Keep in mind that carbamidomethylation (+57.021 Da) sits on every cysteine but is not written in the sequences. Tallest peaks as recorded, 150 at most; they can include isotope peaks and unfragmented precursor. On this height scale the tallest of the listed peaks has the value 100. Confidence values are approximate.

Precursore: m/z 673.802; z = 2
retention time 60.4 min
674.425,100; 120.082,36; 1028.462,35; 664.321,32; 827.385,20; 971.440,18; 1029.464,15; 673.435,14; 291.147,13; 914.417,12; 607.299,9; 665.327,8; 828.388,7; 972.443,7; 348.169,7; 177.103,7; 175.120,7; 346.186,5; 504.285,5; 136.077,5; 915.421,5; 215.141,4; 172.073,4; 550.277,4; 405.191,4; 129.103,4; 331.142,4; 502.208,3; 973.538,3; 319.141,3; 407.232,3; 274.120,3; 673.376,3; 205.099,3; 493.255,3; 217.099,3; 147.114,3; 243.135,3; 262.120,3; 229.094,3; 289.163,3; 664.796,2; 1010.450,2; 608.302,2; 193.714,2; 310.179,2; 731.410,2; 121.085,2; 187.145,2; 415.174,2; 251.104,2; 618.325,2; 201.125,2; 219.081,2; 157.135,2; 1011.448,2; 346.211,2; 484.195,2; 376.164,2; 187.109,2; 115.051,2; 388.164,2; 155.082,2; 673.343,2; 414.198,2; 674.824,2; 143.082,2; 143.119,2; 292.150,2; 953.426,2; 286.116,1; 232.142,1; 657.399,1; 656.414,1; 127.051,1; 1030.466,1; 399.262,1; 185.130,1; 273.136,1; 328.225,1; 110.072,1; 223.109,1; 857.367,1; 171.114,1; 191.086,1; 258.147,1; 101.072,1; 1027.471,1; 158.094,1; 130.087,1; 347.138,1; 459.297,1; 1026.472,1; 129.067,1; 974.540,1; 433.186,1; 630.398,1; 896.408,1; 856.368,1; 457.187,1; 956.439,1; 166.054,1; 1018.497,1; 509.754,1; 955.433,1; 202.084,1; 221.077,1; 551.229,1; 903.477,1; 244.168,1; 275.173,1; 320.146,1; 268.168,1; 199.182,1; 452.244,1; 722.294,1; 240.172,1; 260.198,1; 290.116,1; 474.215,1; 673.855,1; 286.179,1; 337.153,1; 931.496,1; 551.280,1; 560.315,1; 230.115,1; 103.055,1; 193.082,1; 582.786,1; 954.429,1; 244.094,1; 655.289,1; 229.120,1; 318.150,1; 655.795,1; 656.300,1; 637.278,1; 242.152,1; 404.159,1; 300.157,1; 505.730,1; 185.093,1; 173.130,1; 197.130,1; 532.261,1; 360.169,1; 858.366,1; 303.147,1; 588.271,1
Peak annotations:
mz,ion
175.120,y1
232.142,y2
289.163,y3
346.186,y4
493.255,y5
550.277,y6
607.299,y7
664.321,y8
827.385,y9
414.198,y9(2+)
914.417,y10
971.440,y11
1028.462,y12
588.271,y13(2+)
115.051,b2
172.073,b3
319.141,b4
376.164,b5
433.186,b6
158.094,y1-17
896.408,y10-18
953.426,y11-18
1010.450,y12-18
505.730,y12-18(2+)
415.174,b6-18
502.208,b7-18
722.294,b9-18
291.147,a4
348.169,a5
405.191,a6
664.796,precursor-18(2+)
177.103,int GF-28
202.084,int GGS
205.099,int GF
223.109,int SY-28
251.104,int SY
262.120,int GGF
120.082,immonium F
136.077,immonium Y
121.085,immonium F isotope
292.150,a4 isotope
320.146,b4 isotope
551.280,y6 isotope
608.302,y7 isotope
665.327,y8 isotope
828.388,y9 isotope
915.421,y10 isotope
954.429,y11-18 isotope
972.443,y11 isotope
1011.448,y12-18 isotope
1029.464,y12 isotope
1030.466,y12 2nd isotope
First choice: GGGFGGSYGGGFGGGR
Probability correct: 0.99
Modifications: none; Calculated mass: 1345.5800 Da; Explained intensity: 55%; Bond coverage: 14 of 15; Source protein: Keratin, type II cytoskeletal 2 oral (KRT76, Q01546); Residues: 95-110; Protein's organism: Homo sapiens; Precursor neutral mass: 1345.589 Da; Residues whose order the peaks leave open: none

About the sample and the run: The sample originates from Homo sapiens. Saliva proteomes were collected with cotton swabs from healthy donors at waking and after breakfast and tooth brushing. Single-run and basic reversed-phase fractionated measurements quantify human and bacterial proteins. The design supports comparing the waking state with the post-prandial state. Experimental condition: material: saliva; clinical group: healthy; fraction: 2. Peptide fragmentation: HCD.